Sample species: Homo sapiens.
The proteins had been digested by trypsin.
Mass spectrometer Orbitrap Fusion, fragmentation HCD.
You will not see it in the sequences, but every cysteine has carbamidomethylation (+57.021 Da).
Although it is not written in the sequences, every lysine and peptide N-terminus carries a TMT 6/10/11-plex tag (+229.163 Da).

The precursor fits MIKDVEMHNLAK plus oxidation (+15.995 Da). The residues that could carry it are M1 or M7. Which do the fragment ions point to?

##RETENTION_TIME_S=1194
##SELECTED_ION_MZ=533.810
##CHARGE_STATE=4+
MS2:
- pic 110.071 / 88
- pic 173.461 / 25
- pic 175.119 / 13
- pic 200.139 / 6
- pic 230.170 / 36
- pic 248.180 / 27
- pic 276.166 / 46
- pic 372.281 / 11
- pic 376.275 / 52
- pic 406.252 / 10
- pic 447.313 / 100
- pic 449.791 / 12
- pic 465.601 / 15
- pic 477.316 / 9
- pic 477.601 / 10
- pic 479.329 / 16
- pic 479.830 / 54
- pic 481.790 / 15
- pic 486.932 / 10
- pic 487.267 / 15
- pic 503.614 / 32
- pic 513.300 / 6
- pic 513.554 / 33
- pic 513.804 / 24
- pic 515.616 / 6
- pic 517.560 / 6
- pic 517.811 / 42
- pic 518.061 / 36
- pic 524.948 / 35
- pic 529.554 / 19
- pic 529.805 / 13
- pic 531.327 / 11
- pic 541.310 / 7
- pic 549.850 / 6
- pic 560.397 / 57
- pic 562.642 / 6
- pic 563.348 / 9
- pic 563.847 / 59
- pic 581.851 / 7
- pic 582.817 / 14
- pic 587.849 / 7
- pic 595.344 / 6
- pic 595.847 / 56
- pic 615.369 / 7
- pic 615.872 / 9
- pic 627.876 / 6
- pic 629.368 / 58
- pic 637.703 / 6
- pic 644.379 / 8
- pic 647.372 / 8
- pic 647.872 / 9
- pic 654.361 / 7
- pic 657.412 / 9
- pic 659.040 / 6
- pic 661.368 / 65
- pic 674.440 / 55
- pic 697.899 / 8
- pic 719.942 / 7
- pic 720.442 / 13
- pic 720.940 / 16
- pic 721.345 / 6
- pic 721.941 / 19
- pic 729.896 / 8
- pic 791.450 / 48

M(ox)IKDVEMHNLAK, modified at M1. The evidence from b4++ at 481.790, b5++ at 531.327 and b6++ at 595.847 fits M1 and not M7.

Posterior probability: 0.99
Fragment matches: 110.071 H immonium, 230.170 cleaved tag, 376.275 y1, 406.252 y5++, 447.313 y2, 481.790 b4++, 486.932 b8+++, 487.267 b8+++ isotope, 517.811 precursor-CH4SO++++, 518.061 precursor-CH4SO++++ isotope, 524.948 b9+++, 529.554 precursor-NH3++++, 529.805 precursor-NH3++++ isotope, 531.327 b5++, 560.397 y3, 562.642 b10+++, 595.847 b6++, 657.412 y4-NH3, 661.368 b7++, 674.440 y4, 729.896 b8++